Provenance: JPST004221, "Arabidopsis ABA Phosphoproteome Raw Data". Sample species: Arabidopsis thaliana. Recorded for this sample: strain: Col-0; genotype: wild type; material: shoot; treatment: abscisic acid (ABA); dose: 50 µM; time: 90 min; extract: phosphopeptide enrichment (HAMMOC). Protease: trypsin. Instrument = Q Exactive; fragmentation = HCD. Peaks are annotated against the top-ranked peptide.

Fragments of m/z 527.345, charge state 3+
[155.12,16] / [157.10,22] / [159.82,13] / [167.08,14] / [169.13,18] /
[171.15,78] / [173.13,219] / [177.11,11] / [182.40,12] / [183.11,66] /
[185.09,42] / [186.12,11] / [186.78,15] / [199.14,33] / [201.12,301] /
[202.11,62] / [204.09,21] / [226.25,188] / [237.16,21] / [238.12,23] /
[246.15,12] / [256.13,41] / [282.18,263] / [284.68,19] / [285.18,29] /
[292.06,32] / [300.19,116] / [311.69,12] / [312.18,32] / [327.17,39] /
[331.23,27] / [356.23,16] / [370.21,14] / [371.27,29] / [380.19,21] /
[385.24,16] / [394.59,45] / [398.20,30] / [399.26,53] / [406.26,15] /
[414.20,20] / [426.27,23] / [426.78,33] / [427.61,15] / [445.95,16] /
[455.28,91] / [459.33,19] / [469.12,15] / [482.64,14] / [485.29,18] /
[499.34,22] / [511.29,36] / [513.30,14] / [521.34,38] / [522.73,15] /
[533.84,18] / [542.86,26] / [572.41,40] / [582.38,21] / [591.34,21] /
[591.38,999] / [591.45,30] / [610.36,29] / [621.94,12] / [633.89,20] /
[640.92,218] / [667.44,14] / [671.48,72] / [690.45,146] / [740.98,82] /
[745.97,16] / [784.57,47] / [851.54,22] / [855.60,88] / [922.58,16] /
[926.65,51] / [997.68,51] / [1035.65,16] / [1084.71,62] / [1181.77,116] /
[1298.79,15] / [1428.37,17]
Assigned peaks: 157.10 PS-CO internal, 167.08 PS-H2O internal, 171.15 VV-CO internal, 173.13 a2, 183.11 b2-H2O, 185.09 PS internal, 199.14 VV internal, 201.12 b2, 238.12 PSA-H2O internal, 256.13 PSA internal, 282.18 b3-H2O, 300.19 b3, 327.17 PSAA internal, 331.23 y3, 371.27 a4, 398.20 PSAAA internal, 399.26 b4, 427.61 y13³⁺, 459.33 y4, 499.34 y10²⁺, 511.29 PSAAAL internal, 521.34 p-H2O³⁺, 542.86 y11²⁺, 572.41 y5, 582.38 y12-H2O²⁺, 591.38 y12²⁺, 640.92 y13²⁺, 671.48 y6, 690.45 y14²⁺, 740.98 y15²⁺, 784.57 y7, 855.60 y8, 926.65 y9, 997.68 y10, 1084.71 y11, 1181.77 y12
ID: VTVVPSAAALVIKALK
Confidence: very high, 99%
Mods: none | Chemical formula: C74H134N18O19 | Monoisotopic mass: 1579.0073 Da | Matched intensity: 75% | Observed mass: 1579.013 Da